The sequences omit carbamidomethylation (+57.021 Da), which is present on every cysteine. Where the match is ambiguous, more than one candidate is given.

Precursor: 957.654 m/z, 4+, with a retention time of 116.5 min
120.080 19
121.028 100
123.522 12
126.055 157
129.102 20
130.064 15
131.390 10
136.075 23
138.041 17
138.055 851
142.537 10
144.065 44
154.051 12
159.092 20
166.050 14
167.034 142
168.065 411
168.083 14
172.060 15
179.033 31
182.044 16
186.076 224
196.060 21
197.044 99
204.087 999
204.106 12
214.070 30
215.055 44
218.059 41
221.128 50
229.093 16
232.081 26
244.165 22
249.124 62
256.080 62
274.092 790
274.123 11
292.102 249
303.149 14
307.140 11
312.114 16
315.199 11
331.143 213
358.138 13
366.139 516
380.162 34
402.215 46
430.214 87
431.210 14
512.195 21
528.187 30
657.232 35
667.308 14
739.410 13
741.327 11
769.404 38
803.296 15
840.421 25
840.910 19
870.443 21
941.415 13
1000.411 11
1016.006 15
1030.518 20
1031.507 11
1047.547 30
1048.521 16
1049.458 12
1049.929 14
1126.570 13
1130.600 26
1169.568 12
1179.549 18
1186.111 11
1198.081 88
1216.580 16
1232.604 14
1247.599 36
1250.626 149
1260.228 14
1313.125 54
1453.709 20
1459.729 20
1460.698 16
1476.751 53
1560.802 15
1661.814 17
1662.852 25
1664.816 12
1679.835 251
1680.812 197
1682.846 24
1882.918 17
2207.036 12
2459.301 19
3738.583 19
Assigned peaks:
  667.308 y5+
  1047.547 y9+
  218.059 b2+ +CG
  331.143 b3+ +L
  430.214 b4+ +V
  739.410 b7+ +PVL
  1216.580 b11+
  129.102 y1-H2O+
  1030.518 y9-NH3+
  303.149 a3+
  402.215 a4+
  138.055 oxonium HexNAc fragment
  144.065 oxonium HexNAc fragment
  168.065 oxonium HexNAc-2H2O
  186.076 oxonium HexNAc-H2O
  204.087 oxonium HexNAc
  274.092 oxonium NeuAc-H2O
  292.102 oxonium NeuAc
  366.139 oxonium HexHexNAc
  512.195 oxonium HexHexNAcFuc
  528.187 oxonium Hex2HexNAc
  657.232 oxonium HexHexNAcNeuAc
  840.421 Y1++
  1476.751 Y0+
  1679.835 Y1+
  1882.918 Y2+
  2207.036 Y4+
  136.075 immonium Y
Call: CGLVPVLAENYN[+2350.8304]K [90%]
Elemental formula: C155H251N23O85S | Theoretical neutral mass: 3826.5746 Da | Bond coverage: 6 of 12 | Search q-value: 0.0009 | Taxon: Homo sapiens | Stretches of unproven order: C1-G2, P5-L7, E9-Y11, N12-K13

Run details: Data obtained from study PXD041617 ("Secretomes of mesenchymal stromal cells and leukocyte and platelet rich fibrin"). The analysed material came from Homo sapiens. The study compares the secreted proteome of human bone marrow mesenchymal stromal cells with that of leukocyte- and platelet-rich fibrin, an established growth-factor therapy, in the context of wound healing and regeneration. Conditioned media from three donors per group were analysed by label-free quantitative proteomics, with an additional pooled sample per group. Cleavage enzyme: trypsin. Instrument and fragmentation method: LTQ Orbitrap Elite, HCD.